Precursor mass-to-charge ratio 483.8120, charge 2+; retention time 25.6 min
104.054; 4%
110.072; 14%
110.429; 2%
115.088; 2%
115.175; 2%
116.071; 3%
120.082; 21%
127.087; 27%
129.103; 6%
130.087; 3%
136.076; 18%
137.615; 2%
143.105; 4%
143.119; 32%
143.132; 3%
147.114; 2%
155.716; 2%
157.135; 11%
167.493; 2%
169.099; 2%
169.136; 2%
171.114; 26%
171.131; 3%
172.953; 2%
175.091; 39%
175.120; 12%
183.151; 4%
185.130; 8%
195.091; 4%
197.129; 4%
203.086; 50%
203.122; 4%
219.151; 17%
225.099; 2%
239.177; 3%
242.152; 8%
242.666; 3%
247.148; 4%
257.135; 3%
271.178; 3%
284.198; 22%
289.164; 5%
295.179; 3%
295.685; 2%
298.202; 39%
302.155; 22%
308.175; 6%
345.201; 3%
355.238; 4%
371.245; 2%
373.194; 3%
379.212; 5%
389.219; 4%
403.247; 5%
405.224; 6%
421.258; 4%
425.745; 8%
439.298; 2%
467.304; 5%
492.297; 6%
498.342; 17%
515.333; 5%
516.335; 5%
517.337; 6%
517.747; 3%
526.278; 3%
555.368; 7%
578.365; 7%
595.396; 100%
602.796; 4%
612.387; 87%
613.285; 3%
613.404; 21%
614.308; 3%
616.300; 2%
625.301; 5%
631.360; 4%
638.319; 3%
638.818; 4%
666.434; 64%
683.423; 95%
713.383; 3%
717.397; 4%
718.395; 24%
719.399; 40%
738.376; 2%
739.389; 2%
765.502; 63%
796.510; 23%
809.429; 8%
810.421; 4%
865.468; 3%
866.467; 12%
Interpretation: GLLAGAPVIR (98%)
Modified residues: none | Elemental formula: C44H79N13O11 | Calculated monoisotopic mass: 965.6022 Da | Precursor error: +7.5 ppm | Share of listed intensity explained: 28% | Backbone bonds with an ion: 5 of 9 | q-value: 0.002 | From protein: Protoporphyrinogen oxidase (C3Y92_18930, A0A4P6I568) | Neutral mass: 965.609 Da | Residues whose order the peaks leave open: G1-L2, A6-I9
Ions assigned: a2 143.12 | b2 171.11 | y1 175.12 | internal-LAG 242.15 | y2-NH3 271.18 | b3 284.20 | b4 355.24 | y4-NH3 467.30 | y5 555.37 | y6 612.39 | y7 683.42 | y8 796.51
Further peaks fit a co-eluting peptide: IGHLAPLSTVEHAIYPVSHNQK [z=5] - y1 147.11 | b3 308.18 | y3 389.22 | b4 421.26 | b5 492.30 | y4 526.28 | y7 809.43

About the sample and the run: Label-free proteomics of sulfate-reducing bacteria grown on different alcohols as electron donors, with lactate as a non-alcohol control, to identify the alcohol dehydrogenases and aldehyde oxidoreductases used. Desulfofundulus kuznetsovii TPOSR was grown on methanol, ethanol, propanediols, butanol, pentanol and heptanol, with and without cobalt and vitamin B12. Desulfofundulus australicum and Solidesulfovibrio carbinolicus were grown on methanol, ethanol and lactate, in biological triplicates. The sample: material: cells; genotype: wild type; treatment: electron donor: ethanol; dose: 20 mM; medium: sulfate basal medium with cobalt and vitamin B12; time: mid-exponential phase. The proteins had been digested by trypsin. The instrument in this experiment was Orbitrap Exploris 480; ions were fragmented by HCD.